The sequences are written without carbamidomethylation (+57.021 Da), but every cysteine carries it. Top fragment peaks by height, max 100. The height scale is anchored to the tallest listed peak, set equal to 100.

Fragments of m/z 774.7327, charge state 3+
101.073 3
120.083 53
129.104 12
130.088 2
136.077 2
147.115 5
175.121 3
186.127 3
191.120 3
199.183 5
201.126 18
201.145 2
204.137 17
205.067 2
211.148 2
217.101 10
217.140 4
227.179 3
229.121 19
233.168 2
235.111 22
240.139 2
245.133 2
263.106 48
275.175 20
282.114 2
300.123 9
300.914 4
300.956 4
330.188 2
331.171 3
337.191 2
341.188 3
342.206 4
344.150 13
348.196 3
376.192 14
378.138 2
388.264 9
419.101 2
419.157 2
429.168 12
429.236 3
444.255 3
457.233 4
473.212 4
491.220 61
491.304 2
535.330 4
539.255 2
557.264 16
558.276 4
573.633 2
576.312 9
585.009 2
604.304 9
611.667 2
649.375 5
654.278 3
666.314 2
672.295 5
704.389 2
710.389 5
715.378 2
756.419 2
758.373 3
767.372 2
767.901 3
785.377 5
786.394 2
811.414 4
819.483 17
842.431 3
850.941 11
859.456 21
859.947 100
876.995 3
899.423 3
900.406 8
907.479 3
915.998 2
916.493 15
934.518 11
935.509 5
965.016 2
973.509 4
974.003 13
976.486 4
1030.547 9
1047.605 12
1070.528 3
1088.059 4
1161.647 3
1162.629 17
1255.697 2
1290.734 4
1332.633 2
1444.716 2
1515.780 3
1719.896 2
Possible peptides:
#1 FDIDIPSDEKN(+0.98)LDGLNFLAGK (confident)
Formula: C104H160N24O36
Theoretical neutral mass: 2321.1427 Da
Matched intensity: 78%
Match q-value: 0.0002
From protein: Glucose-6-phosphate isomerase (pgi, A0A1D2LA04)
Position in protein: 336-356
Taxon: Brochothrix thermosphacta
Precursor neutral mass: 2321.176 Da
Stretches of unproven order: G14-L15
Fragment annotation: y1 147.115 | y2 204.137 | y3 275.175 | y4 388.264 | y5 535.330 | y6 649.375 | y8 819.483 | y9 934.518 | y10 1047.605 | y11 1162.629 | y12 1290.734 | y13^2 710.389 | y14^2 767.901 | y15^2 811.414 | y16^2 859.947 | y17^2 916.493 | y18^2 974.003 | y19^2 1030.547 | y20^2 1088.059 | b2 263.106 | b3 376.192 | b4 491.220 | b5 604.304 | y1-H2O 129.104 | y1-NH3 130.088 | y2-H2O 186.127 | y16-H2O^2 850.941 | y17-H2O^2 907.479 | b4-H2O 473.212 | a2 235.111 | a3 348.196 | a5 576.312 | internal-DI-CO 201.126 | internal-IP 211.148 | internal-DI 229.121 | internal-PSD-H2O 282.114 | internal-PSD 300.123 | internal-IDI 342.206 | internal-DID 344.150 | internal-PSDE 429.168 | internal-DIDI 457.233 | internal-PSDEK 557.264 | internal-PSDEKN(+0.98) 672.295 | imm(F) 120.083

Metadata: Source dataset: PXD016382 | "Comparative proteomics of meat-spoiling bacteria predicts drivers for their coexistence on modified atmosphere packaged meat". The sample: material: bacterial cells; medium: meat simulation medium; time: exponential growth phase. Peptides were generated by digestion with trypsin. Acquisition details: instrument Q Exactive HF-X, fragmentation HCD.